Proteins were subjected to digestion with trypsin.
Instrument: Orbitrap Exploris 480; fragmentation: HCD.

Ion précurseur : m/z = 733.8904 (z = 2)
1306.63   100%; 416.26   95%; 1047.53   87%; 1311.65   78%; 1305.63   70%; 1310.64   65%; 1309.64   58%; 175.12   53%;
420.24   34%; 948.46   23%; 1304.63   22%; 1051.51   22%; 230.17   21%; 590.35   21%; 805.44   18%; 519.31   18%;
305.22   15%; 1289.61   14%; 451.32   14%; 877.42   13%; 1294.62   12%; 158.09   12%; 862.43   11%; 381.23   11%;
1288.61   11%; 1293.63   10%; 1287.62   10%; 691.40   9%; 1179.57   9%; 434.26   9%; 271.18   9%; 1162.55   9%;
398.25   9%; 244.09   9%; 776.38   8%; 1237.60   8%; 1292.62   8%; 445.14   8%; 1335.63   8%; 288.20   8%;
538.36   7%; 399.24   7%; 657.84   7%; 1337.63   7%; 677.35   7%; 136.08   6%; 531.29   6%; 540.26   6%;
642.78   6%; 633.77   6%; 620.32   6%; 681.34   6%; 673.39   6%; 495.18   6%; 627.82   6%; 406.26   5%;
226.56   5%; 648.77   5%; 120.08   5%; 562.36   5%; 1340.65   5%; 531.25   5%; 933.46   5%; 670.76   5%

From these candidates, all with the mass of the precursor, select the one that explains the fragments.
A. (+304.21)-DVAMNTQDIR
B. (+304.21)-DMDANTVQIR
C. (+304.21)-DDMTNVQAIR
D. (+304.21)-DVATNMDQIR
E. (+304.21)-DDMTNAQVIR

Answer: D, (+304.21)-DVATNMDQIR. b and y ions matched to peaks: 10 for A, 7 for B, 5 for C, 15 for D and 5 for E.

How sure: almost certain
Peaks accounted for: y(1)-NH3 158.09, y(1) 175.12, internal DQ 244.09, y(2)-NH3 271.18, y(2) 288.20, whole tag 305.22, y(3)-H2O 398.25, y(3)-NH3 399.24, y(3) 416.26, b(1) 420.24, b(2) 519.31, y(4) 531.29, a(3) 562.36, b(3) 590.35, b(4)-H2O 673.39, b(4) 691.40, y(6) 776.38, b(5) 805.44, y(7) 877.42, y(8) 948.46, y(9) 1047.53, b(7) 1051.51, b(8) 1179.57